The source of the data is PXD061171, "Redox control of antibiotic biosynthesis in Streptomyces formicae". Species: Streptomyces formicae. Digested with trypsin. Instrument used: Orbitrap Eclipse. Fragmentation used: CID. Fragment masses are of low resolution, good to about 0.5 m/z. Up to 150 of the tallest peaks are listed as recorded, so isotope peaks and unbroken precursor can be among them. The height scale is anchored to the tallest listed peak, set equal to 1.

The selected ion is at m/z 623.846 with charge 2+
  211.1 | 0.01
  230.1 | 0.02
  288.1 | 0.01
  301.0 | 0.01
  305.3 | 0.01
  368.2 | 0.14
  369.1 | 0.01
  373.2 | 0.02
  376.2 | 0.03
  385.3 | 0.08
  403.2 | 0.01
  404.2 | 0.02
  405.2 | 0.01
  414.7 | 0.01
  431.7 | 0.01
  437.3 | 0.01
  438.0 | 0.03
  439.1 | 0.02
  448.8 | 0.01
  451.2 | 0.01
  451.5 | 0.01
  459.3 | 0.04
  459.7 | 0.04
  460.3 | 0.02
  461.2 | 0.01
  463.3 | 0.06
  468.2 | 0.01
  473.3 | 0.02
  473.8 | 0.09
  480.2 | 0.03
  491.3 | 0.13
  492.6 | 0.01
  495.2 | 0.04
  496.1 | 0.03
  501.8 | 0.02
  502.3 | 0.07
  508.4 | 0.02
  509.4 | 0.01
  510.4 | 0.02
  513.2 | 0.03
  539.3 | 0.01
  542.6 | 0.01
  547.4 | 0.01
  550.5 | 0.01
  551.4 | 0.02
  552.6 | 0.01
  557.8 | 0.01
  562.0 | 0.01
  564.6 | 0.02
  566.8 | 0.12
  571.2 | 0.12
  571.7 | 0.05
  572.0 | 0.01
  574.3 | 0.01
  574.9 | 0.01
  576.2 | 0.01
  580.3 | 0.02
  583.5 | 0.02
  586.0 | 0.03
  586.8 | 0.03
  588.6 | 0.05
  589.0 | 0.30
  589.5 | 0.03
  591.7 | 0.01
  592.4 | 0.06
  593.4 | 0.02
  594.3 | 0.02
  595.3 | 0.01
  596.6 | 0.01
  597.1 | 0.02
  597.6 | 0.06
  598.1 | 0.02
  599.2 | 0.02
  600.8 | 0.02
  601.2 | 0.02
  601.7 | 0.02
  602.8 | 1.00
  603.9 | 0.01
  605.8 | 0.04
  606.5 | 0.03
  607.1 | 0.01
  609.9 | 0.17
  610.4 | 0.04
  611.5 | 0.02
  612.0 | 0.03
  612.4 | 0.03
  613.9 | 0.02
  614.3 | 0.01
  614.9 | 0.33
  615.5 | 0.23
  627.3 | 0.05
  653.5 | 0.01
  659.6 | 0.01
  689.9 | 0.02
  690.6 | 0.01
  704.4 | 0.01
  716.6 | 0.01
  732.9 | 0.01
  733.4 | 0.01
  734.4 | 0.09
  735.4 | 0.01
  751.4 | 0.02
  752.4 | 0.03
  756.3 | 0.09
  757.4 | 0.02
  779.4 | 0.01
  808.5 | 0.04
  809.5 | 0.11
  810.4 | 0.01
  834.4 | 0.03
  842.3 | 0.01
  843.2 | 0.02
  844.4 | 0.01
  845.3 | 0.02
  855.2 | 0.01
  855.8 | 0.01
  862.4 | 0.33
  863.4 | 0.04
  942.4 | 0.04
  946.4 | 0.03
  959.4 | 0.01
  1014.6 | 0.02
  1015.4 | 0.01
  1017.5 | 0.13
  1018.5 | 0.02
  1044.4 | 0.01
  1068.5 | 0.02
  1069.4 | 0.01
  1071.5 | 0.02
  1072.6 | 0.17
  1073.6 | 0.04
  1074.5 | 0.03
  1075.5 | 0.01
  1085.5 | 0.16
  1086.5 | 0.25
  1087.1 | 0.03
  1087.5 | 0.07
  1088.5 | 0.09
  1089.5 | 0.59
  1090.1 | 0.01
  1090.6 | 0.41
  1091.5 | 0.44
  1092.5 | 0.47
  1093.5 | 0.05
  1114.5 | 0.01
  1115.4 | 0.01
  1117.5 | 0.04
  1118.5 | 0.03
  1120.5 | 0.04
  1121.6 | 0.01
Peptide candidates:
1) (tmtpro)-WENQPLR (99%)
Modifications: a TMTpro tag on the N-terminus
Chemical formula: C50[13C]7H88N14[15N]2O15
Matched intensity: 21%
Cleavages seen: 5 of 6
Neutral mass: 1245.677 Da
Stretches of unproven order: P5-L6
Explained peaks: {"368.2": "y3-NH3", "369.1": "y3-NH3 isotope", "385.3": "y3", "463.3": "a1", "491.3": "b1", "513.2": "y4", "592.4": "a2", "610.4": "y5-NH3", "611.5": "y5-NH3 isotope", "614.9": "parent-H2O++", "627.3": "y5", "734.4": "b3", "735.4": "b3 isotope", "756.3": "y6", "757.4": "y6 isotope", "834.4": "a4", "862.4": "b4", "863.4": "b4 isotope", "942.4": "b5-NH3", "1072.6": "b6", "1073.6": "b6 isotope"}